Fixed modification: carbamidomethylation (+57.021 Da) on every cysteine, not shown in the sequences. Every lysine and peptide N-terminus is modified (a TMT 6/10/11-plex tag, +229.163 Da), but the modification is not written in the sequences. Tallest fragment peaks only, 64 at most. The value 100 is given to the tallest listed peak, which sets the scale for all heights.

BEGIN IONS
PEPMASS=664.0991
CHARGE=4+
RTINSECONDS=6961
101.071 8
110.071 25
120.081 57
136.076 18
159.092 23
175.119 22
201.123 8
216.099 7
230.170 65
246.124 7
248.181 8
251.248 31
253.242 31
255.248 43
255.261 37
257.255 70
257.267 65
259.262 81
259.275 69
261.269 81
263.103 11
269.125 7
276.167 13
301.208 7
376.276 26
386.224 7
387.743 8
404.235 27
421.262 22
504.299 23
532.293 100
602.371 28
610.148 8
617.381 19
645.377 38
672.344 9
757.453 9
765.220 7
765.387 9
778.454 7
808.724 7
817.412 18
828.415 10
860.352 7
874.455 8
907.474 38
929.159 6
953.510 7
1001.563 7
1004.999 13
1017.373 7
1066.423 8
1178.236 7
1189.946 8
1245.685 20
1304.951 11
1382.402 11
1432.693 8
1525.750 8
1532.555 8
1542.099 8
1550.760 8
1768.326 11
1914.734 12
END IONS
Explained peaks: 175.119 (y1+ +R) | 387.743 (y4++ +QNK) | 1245.685 (y8+) | 817.412 (y11++ +SWD) | 1004.999 (y14++ +FDL) | 404.235 (b2+ +SS) | 532.293 (b3+ +Q) | 645.377 (b4+ +I) | 907.474 (b6+ +FD) | 757.453 (y4-NH3+) | 672.344 (y9-NH3++) | 765.387 (y10-NH3++) | 386.224 (b2-H2O+) | 504.299 (a3+) | 617.381 (a4+) | 101.071 (immonium Q) | 120.081 (immonium F) | 159.092 (immonium W) | 230.170 (tag ion)
Proposed sequence: SSQIFDLSWDAERDQNKR
Est. probability: 90%
Not ruled out: none in contention
Modifications: only the fixed ones; Theoretical neutral mass: 2652.3662 Da; Precursor mass error: +0.4 ppm; Share of listed intensity explained: 37%; Bonds covered: 8 of 17; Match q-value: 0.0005; Order not shown by the fragments: S1-S2, F5-D6, S8-D10, A11-D14, Q15-K17

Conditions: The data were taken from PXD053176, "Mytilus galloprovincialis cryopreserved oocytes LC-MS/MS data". Sample organism: Mytilus galloprovincialis. The sample: material: oocytes; multiplexed conditions: seawater control, DMSO 1.5 M, ethylene glycol 1.5 M, each cryoprotectant with flash freezing or monitored slow freezing; fraction: 4. Enzyme: trypsin. Note that the instrument was LTQ Orbitrap Elite.